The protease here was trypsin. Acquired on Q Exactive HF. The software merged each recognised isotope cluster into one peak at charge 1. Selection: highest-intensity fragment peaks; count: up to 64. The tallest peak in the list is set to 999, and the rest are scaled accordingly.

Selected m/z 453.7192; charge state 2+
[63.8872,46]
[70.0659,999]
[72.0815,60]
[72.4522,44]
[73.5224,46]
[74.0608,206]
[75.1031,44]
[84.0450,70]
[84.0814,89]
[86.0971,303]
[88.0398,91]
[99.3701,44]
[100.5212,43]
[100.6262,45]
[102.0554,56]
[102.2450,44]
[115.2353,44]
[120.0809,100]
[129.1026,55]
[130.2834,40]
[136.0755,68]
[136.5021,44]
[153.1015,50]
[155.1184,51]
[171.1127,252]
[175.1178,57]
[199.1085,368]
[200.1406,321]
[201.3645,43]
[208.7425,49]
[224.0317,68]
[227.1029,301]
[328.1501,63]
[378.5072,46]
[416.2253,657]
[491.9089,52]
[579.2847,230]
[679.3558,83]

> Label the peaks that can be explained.
y1 = 175.1178; y4 = 416.2253; y5 = 579.2847; b2 = 199.1085; b3 = 328.1501; a1 = 74.0608; a2 = 171.1127; int(PE) = 227.1029; imm. P = 70.0659; imm. E-H2O = 84.0450; imm. E = 102.0554; imm. Y = 136.0755

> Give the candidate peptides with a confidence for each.
1. TPEYPSGR [0.95]